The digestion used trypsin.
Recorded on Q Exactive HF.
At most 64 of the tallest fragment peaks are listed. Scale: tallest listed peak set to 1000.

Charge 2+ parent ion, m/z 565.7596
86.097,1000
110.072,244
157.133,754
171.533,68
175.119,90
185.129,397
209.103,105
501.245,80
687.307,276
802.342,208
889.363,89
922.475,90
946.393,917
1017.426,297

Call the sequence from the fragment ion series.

A precursor at m/z 565.7596 with charge 2+ means a neutral mass of 1129.505 Da.

y ions in order from the C-terminus, measured from water plus a proton (19.018):
y1 175.119: +156.101 = R
y3 501.245: +326.126 = tentatively Y + Y
y(n) 687.307: +186.062 = a gap consistent with W, or A + D, or E + G
y(n) 802.342: +115.035 = D
y(n) 889.363: +87.021 = S
y(n) 946.393: +57.030 = G
y(n) 1017.426: +71.033 = A
Last y -> MH+ (whole peptide): 113.09 = L/I

That gives LAGSD<186.062><326.126>R; these steps do not settle the rest. Any L could be I.

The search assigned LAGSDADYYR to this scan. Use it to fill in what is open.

186.062 = AD (calculated 186.064)
326.126 = YY (calculated 326.127)
Calculated mass 1129.504 Da; observed 1129.505 Da.

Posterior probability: 99%
Matched peaks: 175.119 (y1 +R) | 501.245 (y3 +YY) | 687.307 (y5 +AD) | 802.342 (y6 +D) | 889.363 (y7 +S) | 946.393 (y8 +G) | 1017.426 (y9 +A) | 185.129 (b2 +LA) | 157.133 (a2) | 86.097 (L/I immonium)